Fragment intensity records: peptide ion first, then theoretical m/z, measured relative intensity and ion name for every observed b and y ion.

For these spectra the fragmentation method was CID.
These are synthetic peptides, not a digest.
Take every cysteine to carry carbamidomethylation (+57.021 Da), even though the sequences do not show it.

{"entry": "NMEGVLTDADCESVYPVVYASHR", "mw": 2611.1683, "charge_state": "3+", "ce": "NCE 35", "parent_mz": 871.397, "peaks": [[1041.484, 1000, "y18++"], [984.941, 613, "y17++"], [1119.528, 477, "y20++"], [1184.050, 433, "y21++"], [934.418, 329, "y16++"], [841.386, 138, "y14++"], [1091.563, 115, "y9"], [928.500, 93, "y8"], [783.872, 86, "y13++"], [531.223, 70, "b5"], [860.382, 52, "b8"], [1091.018, 48, "y19++"], [644.307, 43, "b6"], [375.133, 31, "b3"], [633.310, 31, "y5"], [876.904, 31, "y15++"], [732.379, 28, "y6"], [464.754, 27, "y8++"], [745.355, 24, "b7"], [546.285, 21, "y9++"], [399.210, 19, "y3"], [831.447, 18, "y7"], [432.155, 18, "b4"], [639.336, 17, "y11++"], [931.419, 14, "b9"], [470.247, 14, "y4"], [1046.446, 13, "b10"], [1190.632, 11, "y10"], [1521.620, 10, "b14"], [1277.664, 9, "y11"], [1566.737, 8, "y13"], [1206.477, 8, "b11"], [246.091, 7, "b2"], [1684.683, 7, "b15"], [312.178, 6, "y2"], [1219.536, 4, "b22++"], [1422.551, 4, "b13"], [1335.519, 4, "b12"], [416.227, 3, "y7++"], [1249.570, 3, "y22++"], [317.159, 2, "y5++"], [1752.801, 1, "y15"], [1406.706, 1, "y12"], [1781.736, 1, "b16"], [1681.764, 1, "y14"], [1968.876, 1, "y17"], [1880.804, 1, "b17"], [1867.828, 1, "y16"]]}

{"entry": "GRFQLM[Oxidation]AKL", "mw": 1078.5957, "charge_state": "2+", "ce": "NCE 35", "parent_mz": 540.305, "peaks": [[820.413, 1000, "b7"], [749.376, 570, "b6"], [602.341, 242, "b5"], [474.758, 218, "b8++"], [489.257, 157, "b4"], [260.197, 106, "y2"], [410.710, 81, "b7++"], [331.234, 78, "y3"], [948.508, 70, "b8"], [478.269, 63, "y4"], [511.794, 43, "y8++"], [866.480, 39, "y7"], [361.198, 38, "b3"], [375.192, 38, "b6++"], [433.744, 36, "y7++"], [591.353, 36, "y5"], [214.130, 24, "b2"], [719.412, 16, "y6"], [296.180, 7, "y5++"], [301.674, 5, "b5++"], [360.210, 1, "y6++"], [245.132, 1, "b4++"]]}

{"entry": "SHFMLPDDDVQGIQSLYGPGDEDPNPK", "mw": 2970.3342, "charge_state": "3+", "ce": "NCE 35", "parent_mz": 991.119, "peaks": [[973.951, 1000, "b17++"], [1025.453, 972, "y10"], [1188.517, 606, "y11"], [968.432, 505, "y9"], [892.420, 401, "b16++"], [1259.047, 252, "b23++"], [1178.532, 172, "y22++"], [455.261, 151, "y4"], [1364.595, 135, "b25++"], [835.878, 132, "b15++"], [1388.633, 99, "y13"], [792.362, 88, "b14++"], [616.291, 83, "b5"], [1285.552, 83, "b11"], [1201.534, 77, "b22++"], [1455.657, 76, "b13"], [728.332, 71, "b13++"], [1516.691, 65, "y14"], [1157.493, 61, "b10"], [758.849, 61, "y14++"], [1301.601, 57, "y12"], [907.931, 56, "y17++"], [594.762, 54, "y11++"], [814.358, 46, "y7"], [871.379, 43, "y8"], [484.720, 42, "y9++"], [513.230, 42, "y10++"], [828.371, 41, "b7"], [1235.074, 40, "y23++"], [570.288, 39, "y5"], [1079.499, 38, "b20++"], [699.331, 35, "y6"], [671.790, 30, "b12++"], [1137.013, 29, "b21++"], [1783.832, 29, "b16"], [694.820, 28, "y13++"], [1002.462, 28, "b18++"], [1946.895, 27, "b17"], [1583.716, 26, "b14"], [1342.573, 24, "b12"], [503.207, 22, "b4"], [1058.425, 21, "b9"], [651.304, 20, "y12++"], [815.391, 18, "y15++"], [843.902, 18, "y16++"], [957.466, 17, "y18++"], [943.398, 17, "b8"], [372.167, 17, "b3"], [1072.493, 10, "y20++"], [1686.797, 10, "y16"], [1307.574, 9, "b24++"], [579.250, 8, "b10++"], [1050.988, 8, "b19++"], [1014.979, 6, "y19++"], [1300.595, 6, "y24++"], [1670.748, 5, "b15"], [1130.006, 5, "y21++"], [643.280, 5, "b11++"], [358.208, 5, "y3"], [713.344, 4, "b6"], [1413.122, 4, "b26++"], [1442.658, 3, "y26++"], [1629.776, 2, "y15"], [308.649, 2, "b5++"], [436.193, 1, "y8++"], [1814.856, 1, "y17"], [472.203, 1, "b8++"], [1913.924, 1, "y18"]]}

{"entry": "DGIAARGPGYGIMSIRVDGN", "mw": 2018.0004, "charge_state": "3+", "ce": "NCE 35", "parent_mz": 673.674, "peaks": [[867.441, 1000, "y17++"], [915.470, 981, "b18++"], [857.956, 746, "b17++"], [760.395, 533, "y7"], [564.793, 532, "b12++"], [891.435, 528, "y8"], [808.422, 515, "b16++"], [630.314, 406, "b13++"], [943.981, 403, "b19++"], [560.279, 319, "y5"], [831.923, 237, "y16++"], [730.372, 189, "b15++"], [446.221, 184, "y8++"], [1015.496, 142, "b11"], [1128.580, 142, "b12"], [796.404, 95, "y15++"], [718.354, 93, "y14++"], [584.315, 90, "b6"], [958.474, 75, "b10"], [404.178, 74, "y4"], [641.316, 74, "y12++"], [641.337, 74, "b7"], [286.140, 73, "b3"], [479.741, 57, "b10++"], [531.274, 53, "y10++"], [1061.541, 51, "y10"], [305.109, 48, "y3"], [502.763, 48, "y9++"], [795.411, 45, "b9"], [357.177, 42, "b4"], [1004.519, 30, "y9"], [428.214, 26, "b5"], [738.389, 24, "b8"], [689.843, 23, "y13++"], [380.701, 19, "y7++"], [337.185, 16, "y6++"], [923.983, 15, "y18++"], [952.494, 13, "y19++"], [398.209, 9, "b9++"], [1259.620, 8, "b13"], [190.082, 6, "y2"], [1224.604, 4, "y11"], [673.830, 3, "b14++"], [292.661, 2, "b6++"], [321.172, 2, "b7++"], [1346.652, 1, "b14"], [1281.626, 1, "y12"], [1378.678, 1, "y13"]]}